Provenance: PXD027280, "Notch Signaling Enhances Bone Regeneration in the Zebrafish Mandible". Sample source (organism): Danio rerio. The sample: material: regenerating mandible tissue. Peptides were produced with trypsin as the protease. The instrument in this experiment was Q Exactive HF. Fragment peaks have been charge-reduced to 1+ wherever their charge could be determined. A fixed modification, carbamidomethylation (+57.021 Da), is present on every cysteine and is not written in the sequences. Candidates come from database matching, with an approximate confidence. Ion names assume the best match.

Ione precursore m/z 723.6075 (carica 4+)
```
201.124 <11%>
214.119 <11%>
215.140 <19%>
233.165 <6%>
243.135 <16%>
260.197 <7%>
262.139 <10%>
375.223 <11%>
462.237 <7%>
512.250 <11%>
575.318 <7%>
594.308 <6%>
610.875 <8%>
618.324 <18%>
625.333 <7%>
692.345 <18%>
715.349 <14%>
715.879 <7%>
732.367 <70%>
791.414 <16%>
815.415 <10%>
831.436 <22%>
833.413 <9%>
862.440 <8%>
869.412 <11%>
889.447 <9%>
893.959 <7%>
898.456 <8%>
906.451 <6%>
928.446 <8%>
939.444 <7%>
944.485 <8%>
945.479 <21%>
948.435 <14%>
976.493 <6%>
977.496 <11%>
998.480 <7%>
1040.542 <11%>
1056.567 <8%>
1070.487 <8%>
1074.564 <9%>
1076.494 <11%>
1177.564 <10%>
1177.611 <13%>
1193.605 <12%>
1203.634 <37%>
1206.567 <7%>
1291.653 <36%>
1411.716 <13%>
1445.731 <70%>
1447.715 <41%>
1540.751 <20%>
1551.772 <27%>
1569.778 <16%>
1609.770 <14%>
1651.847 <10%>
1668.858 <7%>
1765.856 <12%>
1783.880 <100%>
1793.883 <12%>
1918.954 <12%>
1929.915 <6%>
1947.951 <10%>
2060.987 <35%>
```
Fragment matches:
m/z 262.139: y2 +DK
m/z 375.223: y3 +L
m/z 618.324: y5 +GW
m/z 732.367: y6 +N
m/z 831.436: y7 +V
m/z 945.479: y8 +N
m/z 594.308: b6
m/z 1040.542: b10
m/z 1177.611: b11 +H
m/z 1411.716: b13 +YA
m/z 1569.778: b15 +GT
m/z 1668.858: b16 +V
m/z 1783.880: b17 +D
m/z 2060.987: b19 +YN
m/z 715.349: y6-NH3
m/z 928.446: y8-NH3
m/z 462.237: b9-H2O^2
m/z 1765.856: b17-H2O
m/z 1929.915: b18-NH3
m/z 201.124: internal SL
m/z 214.119: internal NV
Peptide candidates:
1) GKAEAHFSLVHYAGTVDYNVNGWLDK (confidence 0.99)
Mods: none
Elemental formula: C132H191N35O39
Monoisotopic mass: 2890.4038 Da
Precursor error: -1.0 ppm
Bond coverage: 13 of 25
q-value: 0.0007
From protein: Myosin heavy chain 4 (myhc4, A2BGX6)
Taxon: Danio rerio
Measured neutral mass: 2890.401 Da
Order taken from the database: G1-H6, F7-V10, Y12-A13, G14-T15, G22-W23, D25-K26